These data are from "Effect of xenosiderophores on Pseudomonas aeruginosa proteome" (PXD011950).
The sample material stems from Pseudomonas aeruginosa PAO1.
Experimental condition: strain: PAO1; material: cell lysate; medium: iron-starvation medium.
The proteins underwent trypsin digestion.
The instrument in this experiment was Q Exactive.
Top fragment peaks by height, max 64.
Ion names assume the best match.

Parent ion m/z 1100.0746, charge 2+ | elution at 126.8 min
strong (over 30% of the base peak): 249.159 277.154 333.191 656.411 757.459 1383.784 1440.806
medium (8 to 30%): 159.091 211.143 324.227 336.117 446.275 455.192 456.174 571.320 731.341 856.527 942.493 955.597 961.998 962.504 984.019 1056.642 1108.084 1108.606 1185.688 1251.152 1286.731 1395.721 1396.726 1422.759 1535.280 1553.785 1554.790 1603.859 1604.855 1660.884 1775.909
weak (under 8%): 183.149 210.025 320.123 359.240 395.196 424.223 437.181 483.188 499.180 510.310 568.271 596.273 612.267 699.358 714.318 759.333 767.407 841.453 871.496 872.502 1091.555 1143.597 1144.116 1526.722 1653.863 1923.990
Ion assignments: 333.191: y2 +WK; 446.275: y3 +L; 656.411: y5 +PL; 757.459: y6 +T; 856.527: y7 +V; 955.597: y8 +V; 1056.642: y9 +T; 1185.688: y10 +E; 1286.731: y11 +T; 1383.784: y12 +P; 1440.806: y13 +G; 1603.859: y14 +Y; 1660.884: y15 +G; 1775.909: y16 +N(deam); 961.998: y17++ +F; 277.154: b2 +YL; 424.223: b3 +F; 596.273: b5 +N(deam)G; 759.333: b6 +Y; 249.159: a2; 568.271: a5; 731.341: a6; 1091.555: precursor-NH3++; 183.149: internal-PL-CO; 211.143: internal-PL; 320.123: internal-FN(deam)G; 324.227: internal-PLL; 336.117: internal-N(deam)GY; 483.188: internal-FN(deam)GY; 510.310: internal-PLLW; 159.091: imm W; 962.504: y17++ isotope; 1604.855: y14 isotope
Sequence: YLFN(deam)GYGPTETVVTPLLWK
Conf.: 0.99
Mods: deamidation on N4
Error: +2.1 ppm
Matched intensity: 72%
Backbone bonds with an ion: 15 of 18
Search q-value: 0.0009
Observed mass: 2198.135 Da
Order taken from the database: Y1-L2, P15-L16, W18-K19